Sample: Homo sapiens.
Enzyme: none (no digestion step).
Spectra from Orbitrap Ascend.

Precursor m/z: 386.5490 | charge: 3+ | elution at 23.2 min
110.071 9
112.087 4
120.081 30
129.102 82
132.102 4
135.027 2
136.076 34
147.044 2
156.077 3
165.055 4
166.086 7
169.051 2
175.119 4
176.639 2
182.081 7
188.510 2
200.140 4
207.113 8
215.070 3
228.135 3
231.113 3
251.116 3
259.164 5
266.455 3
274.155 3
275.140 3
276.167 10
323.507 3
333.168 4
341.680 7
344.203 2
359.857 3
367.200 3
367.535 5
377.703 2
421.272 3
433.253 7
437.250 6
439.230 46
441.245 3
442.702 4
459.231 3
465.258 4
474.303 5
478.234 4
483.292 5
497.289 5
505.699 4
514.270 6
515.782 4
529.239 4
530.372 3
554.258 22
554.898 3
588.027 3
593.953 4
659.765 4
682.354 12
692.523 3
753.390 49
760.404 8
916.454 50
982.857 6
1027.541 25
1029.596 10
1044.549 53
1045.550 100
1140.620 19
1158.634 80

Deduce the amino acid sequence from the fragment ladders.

The precursor appears at m/z 386.5490 with charge 3+; its neutral mass is 1156.625 Da.

Starting from water plus a proton (19.018), the y series reads from the C-terminus:
y1 182.081: +163.063 = Y
y3 439.230: +257.149 = maybe E + K, or R + T; order not shown
y4 554.258: +115.028 = D
y5 682.354: +128.096 = K
y6 753.390: +71.036 = A
y7 916.454: +163.064 = Y
y8 1044.549: +128.095 = K
MH+ - last y ion: 113.08 = L/I

The steps fix LKYAKD{257.149}Y, where a mass stands for residues that they leave open. L = Leu or Ile.

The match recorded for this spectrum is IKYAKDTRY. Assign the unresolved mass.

257.149 Da is TR, whose residues add up to 257.149.
Its calculated mass is 1156.624 Da, and the precursor gives 1156.625.

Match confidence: 99%
Annotation: 112.09 = imm. R-NH3 | 136.08 = imm. Y | 182.08 = y1 | 333.17 = y5-NH3²⁺ | 341.68 = y5²⁺ | 439.23 = y3 | 514.27 = y8-NH3²⁺ | 554.26 = y4 | 682.35 = y5 | 753.39 = y6 | 916.45 = y7 | 1044.55 = y8